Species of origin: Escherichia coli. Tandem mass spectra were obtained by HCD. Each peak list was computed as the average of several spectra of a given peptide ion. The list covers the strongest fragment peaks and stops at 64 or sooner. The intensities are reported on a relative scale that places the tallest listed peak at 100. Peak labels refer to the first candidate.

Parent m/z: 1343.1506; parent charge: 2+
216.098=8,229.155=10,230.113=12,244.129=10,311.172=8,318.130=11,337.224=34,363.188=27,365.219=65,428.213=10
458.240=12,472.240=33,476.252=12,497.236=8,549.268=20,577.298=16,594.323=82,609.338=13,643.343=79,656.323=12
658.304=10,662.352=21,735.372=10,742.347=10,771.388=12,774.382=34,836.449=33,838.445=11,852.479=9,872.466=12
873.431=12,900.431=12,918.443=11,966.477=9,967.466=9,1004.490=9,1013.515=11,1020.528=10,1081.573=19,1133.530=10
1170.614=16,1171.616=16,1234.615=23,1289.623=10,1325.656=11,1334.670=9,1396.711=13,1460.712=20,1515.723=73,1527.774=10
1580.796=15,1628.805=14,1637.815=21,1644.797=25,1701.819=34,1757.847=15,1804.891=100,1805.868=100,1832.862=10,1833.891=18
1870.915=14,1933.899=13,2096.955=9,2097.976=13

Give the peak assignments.
363.19 [y3 +SEK]; 549.27 [y4 +W]; 662.35 [y5 +L]; 1234.62 [y10]; 1460.71 [y12 +PE]; 774.38 [y13++ +S]; 1644.80 [y14 +P]; 1701.82 [y15 +G]; 1832.86 [y16 +M]; 1933.90 [y17 +T]; 967.47 [y17++]; 2096.96 [y18 +Y]; 476.25 [b4]; 1170.61 [y10-CH4SO]; 1396.71 [y12-CH4SO]; 1580.80 [y14-CH4SO]; 1637.82 [y15-CH4SO]; 458.24 [b4-H2O]; 735.37 [b6-NH3]; 966.48 [b8-H2O]; 1171.62 [y10-CH4SO iso1]; 1833.89 [y16 iso1]; 2097.98 [y18 iso1]

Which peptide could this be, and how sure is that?
FLNTLYTMGPSPEPNM[Oxidation]TILWSEK (confidence 99%)